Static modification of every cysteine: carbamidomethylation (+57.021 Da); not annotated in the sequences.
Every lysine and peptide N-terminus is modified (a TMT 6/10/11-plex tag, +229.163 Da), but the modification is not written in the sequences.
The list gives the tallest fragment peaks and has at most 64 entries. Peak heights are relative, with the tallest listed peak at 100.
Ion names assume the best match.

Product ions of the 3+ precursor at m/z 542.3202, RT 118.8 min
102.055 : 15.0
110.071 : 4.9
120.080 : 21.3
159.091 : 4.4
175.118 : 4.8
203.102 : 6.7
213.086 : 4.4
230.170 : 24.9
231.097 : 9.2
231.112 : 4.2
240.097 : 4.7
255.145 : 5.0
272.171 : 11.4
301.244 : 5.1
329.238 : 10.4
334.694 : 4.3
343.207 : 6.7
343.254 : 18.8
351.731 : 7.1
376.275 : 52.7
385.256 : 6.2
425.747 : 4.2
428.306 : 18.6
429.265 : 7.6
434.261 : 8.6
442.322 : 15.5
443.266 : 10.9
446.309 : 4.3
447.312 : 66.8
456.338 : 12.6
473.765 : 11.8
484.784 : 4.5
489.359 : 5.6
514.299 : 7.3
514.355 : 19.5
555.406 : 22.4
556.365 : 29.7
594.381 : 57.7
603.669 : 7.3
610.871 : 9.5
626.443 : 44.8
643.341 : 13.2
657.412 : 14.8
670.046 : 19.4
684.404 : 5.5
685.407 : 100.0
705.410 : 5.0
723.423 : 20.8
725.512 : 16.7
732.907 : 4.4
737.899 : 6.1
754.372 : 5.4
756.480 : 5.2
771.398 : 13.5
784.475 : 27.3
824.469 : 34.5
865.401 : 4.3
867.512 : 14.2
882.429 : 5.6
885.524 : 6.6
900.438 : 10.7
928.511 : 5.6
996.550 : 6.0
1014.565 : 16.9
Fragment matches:
175.118	y1
272.171	y2
385.256	y3
514.299	y4
643.341	y5
771.398	y6
900.438	y7
343.254	b1
456.338	b2
555.406	b3
626.443	b4
725.512	b5
255.145	y2-NH3
754.372	y6-NH3
882.429	y7-H2O
102.055	imm. E
230.170	whole tag
Potential peptides:
1. LIVAVEQEEIPR [confident, 99%]
PTMs: only the fixed ones
Theoretical neutral mass: 1623.9399 Da
Precursor mass error: -0.7 ppm
Share of listed intensity explained: 25%
Bond coverage: 11 of 11
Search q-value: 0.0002
Source protein: L-2-hydroxyglutarate dehydrogenase, mitochondrial (L2HGDH, A0ABI7WK43)
Protein's organism: Felis catus
Order not fixed by the main ion series: none

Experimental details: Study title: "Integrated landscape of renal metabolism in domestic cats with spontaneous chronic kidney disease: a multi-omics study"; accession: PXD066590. This one is from Felis catus. Sample details: material: kidney medulla. Protease: trypsin. The experiment used Orbitrap Fusion Lumos as its mass spectrometer.